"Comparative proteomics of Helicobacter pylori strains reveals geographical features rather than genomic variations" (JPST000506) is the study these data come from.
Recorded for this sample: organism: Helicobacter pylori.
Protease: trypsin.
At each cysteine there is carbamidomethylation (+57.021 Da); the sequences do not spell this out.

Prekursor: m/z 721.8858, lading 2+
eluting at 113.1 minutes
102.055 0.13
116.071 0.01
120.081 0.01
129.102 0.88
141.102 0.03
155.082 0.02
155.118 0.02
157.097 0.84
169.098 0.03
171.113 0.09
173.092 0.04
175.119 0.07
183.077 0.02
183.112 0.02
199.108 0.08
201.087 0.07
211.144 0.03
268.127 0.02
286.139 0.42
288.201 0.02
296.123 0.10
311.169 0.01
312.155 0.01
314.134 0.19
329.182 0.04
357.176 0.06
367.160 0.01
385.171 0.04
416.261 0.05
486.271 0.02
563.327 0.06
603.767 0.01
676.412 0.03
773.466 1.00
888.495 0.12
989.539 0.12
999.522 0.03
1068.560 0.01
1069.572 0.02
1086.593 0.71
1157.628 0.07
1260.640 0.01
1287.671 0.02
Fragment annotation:
* 102.06 = Imm-E
* 120.08 = Imm-F
* 129.10 = a2
* 141.10 = int AP-CO
* 157.10 = b2
* 169.10 = int AP
* 171.11 = int PT-CO
* 173.09 = int EA-CO
* 175.12 = y1
* 183.08 = int EA-H2O
* 199.11 = int PT
* 201.09 = int EA
* 211.14 = int PL
* 268.13 = b3-H2O
* 286.14 = b3
* 288.20 = y2
* 296.12 = int PTD-H2O
* 314.13 = int PTD
* 329.18 = a4
* 357.18 = b4
* 385.17 = int APTD
* 416.26 = y3
* 486.27 = y8-H2O++
* 563.33 = y4
* 676.41 = y5
* 773.47 = y6
* 888.50 = y7
* 989.54 = y8
* 1069.57 = y9-NH3
* 1086.59 = y9
* 1157.63 = y10
Call: GVEAPTDPLFQIR, probability 99%
PTMs: none
Molecular formula: C65H103N17O20
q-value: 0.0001
Order not fixed by the main ion series: G1-V2